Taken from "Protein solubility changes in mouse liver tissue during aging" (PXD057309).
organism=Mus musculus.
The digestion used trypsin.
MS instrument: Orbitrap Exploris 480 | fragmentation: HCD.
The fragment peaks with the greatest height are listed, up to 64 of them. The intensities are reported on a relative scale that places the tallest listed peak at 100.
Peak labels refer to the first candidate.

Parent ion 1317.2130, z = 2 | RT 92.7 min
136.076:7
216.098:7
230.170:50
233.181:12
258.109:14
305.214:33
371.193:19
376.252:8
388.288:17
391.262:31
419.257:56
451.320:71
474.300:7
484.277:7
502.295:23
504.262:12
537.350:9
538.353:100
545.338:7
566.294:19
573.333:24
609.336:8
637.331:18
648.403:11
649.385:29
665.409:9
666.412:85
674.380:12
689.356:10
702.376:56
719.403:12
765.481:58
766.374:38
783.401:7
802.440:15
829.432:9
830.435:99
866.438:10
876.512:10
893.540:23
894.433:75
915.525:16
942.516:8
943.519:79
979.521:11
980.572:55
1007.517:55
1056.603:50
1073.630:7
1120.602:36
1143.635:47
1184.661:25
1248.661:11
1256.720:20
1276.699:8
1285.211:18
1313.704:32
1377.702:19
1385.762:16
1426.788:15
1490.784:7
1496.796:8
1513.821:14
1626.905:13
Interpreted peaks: {"y1 +K[TMTpro]": 451.320, "y2 +S": 538.353, "y3 +Q": 666.412, "y4 +V": 765.481, "y5 +Q": 893.540, "y6 +S": 980.572, "y7 +Y": 1143.635, "y8 +I": 1256.720, "y9 +E": 1385.762, "y10 +Q": 1513.821, "y11 +I": 1626.905, "b1 +[TMTpro]-N": 419.257, "b2 +M[Oxidation]": 566.294, "b3 +A": 637.331, "b4 +E": 766.374, "b5 +Q": 894.433, "b6 +I": 1007.517, "b7 +I": 1120.602, "b8 +Q": 1248.661, "b9 +E": 1377.702, "b10 +I": 1490.784, "y3-H2O": 648.403, "y3-NH3": 649.385, "y5-NH3": 876.512, "y10-NH3": 1496.796, "b2-CH4SO": 502.295, "b3-CH4SO": 573.333, "b4-CH4SO": 702.376, "b5-CH4SO": 830.435, "b6-CH4SO": 943.519, "b7-CH4SO": 1056.603, "b8-CH4SO": 1184.661, "b9-CH4SO": 1313.704, "b10-CH4SO": 1426.788, "a1": 391.262, "a3": 609.336, "a5": 866.438, "a6": 979.521, "parent-CH4SO^2": 1285.211, "internal SQ": 216.098, "internal EQ": 258.109, "internal EQI": 371.193, "internal EQII": 484.277, "immonium Y": 136.076, "whole tag": 305.214}
Proposed sequence: [TMTpro]-NM[Oxidation]AEQIIQEIYSQVQSK[TMTpro]
How sure: confident
Mods: a TMTpro tag on the N-terminus, oxidation on M2 and a TMTpro tag on K17
Chemical formula: C102[13C]14H191N25[15N]4O37S
Theoretical neutral mass: 2632.4027 Da
Matched intensity: 86%
Bonds covered: 16 of 16
Protein's organism: Mus musculus
Observed mass: 2632.411 Da